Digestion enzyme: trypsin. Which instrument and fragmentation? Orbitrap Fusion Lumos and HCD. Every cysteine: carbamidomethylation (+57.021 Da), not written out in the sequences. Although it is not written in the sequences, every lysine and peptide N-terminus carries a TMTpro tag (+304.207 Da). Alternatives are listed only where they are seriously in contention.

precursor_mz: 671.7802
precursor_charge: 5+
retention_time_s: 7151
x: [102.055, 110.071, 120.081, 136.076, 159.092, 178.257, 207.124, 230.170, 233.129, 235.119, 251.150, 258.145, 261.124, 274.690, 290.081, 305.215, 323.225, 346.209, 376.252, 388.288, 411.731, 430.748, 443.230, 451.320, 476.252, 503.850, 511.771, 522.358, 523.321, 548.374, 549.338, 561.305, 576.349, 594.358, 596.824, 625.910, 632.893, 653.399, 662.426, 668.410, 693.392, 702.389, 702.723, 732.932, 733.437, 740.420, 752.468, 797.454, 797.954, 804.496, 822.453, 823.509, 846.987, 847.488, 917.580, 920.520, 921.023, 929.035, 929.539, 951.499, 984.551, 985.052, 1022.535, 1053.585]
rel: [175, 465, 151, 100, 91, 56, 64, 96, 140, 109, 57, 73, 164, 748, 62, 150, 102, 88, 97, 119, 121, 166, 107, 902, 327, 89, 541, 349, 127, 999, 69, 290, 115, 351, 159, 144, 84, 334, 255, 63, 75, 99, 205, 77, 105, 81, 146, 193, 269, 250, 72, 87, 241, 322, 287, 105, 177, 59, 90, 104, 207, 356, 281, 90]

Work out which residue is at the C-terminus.
K = lysine.

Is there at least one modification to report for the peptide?
No, none to report.

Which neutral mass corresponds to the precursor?
Using (m/z − 1.00728) × 5, the mass is 3353.865 Da.

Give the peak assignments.
m/z 102.055: Imm-E
m/z 110.071: Imm-H
m/z 120.081: Imm-F
m/z 136.076: Imm-Y
m/z 207.124: internal PH-28
m/z 233.129: internal PY-28
m/z 235.119: internal PH
m/z 251.150: internal HL
m/z 261.124: internal PY
m/z 274.690: y2(2+)
m/z 305.215: intact tag
m/z 376.252: b1
m/z 451.320: y1
m/z 523.321: b2
m/z 548.374: y2
m/z 576.349: b8(2+)
m/z 594.358: b3
m/z 632.893: b9(2+)
m/z 668.410: b10(2+)
m/z 702.389: b16(3+)
m/z 702.723: b16(3+) 13C
m/z 732.932: b11(2+)
m/z 733.437: b11(2+) 13C
m/z 797.454: b12(2+)
m/z 797.954: b12(2+) 13C
m/z 804.496: b5
m/z 846.987: b13(2+)
m/z 847.488: b13(2+) 13C
m/z 917.580: b6
m/z 920.520: b14(2+)
m/z 921.023: b14(2+) 13C
m/z 984.551: b15(2+)
m/z 985.052: b15(2+) 13C

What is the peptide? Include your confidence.
  AFAPILPHLAEEVFQHIPYVTEPK (confident, 99%)